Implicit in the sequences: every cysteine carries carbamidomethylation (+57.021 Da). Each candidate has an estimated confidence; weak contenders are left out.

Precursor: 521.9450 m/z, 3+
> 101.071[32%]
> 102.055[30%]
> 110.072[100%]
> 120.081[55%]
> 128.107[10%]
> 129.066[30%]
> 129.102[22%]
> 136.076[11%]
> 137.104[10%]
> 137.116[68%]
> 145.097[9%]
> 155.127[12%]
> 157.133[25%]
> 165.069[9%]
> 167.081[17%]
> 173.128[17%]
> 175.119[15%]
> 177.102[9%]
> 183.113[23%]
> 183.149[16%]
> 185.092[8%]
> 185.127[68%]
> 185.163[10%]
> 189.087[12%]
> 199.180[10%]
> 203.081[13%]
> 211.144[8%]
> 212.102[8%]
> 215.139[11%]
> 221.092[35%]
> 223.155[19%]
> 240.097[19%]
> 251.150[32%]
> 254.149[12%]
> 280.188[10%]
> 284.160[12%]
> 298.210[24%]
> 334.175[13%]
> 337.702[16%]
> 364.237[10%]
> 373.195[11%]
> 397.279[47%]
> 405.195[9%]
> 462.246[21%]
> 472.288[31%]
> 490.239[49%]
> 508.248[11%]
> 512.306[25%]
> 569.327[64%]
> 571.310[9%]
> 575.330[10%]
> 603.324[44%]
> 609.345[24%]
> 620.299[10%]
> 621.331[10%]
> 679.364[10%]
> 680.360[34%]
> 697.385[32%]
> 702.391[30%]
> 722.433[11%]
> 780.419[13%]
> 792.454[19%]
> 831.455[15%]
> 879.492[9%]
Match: EQLHLVM[Oxidation]QGDVIR[Label:13C(6)15N(4)]
Estimated confidence: high, 99%
Elemental formula: C60[13C]6H112N16[15N]4O21S | Intensity explained: 49% | Cleavages seen: 8 of 12 | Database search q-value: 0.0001 | From protein: Myb-binding protein 1A (MYBBP1A, Q9BQG0) | Location: 319-331 | Observed mass: 1562.813 Da | Order not shown by the fragments: E1-H4, V6-M7
Ion assignments:
mz,ion
185.127,y(1)
298.210,y(2)
397.279,y(3)
512.306,y(4)
569.327,y(5)
697.385,y(6)
508.248,b(4)
621.331,b(5)
680.360,y(6)-NH3
780.419,y(7)-CH4SO
879.492,y(8)-CH4SO
240.097,b(2)-H2O
490.239,b(4)-H2O
603.324,b(5)-H2O
702.391,b(6)-H2O
102.055,a(1)
223.155,int LH-CO
251.150,int LH
101.071,immonium Q
110.072,immonium H

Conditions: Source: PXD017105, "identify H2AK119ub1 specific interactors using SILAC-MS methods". The sample was taken from Homo sapiens. Sample details: strain: HEK293T; material: nuclear extract pull-down; extract: mononucleosome pull-down, in-gel digest; bait: H2AK119ub1 mononucleosome and unmodified H2A mononucleosome mixed. Enzyme used for proteolysis: trypsin. The fragmentation method was HCD, and the measurements were made on Q Exactive.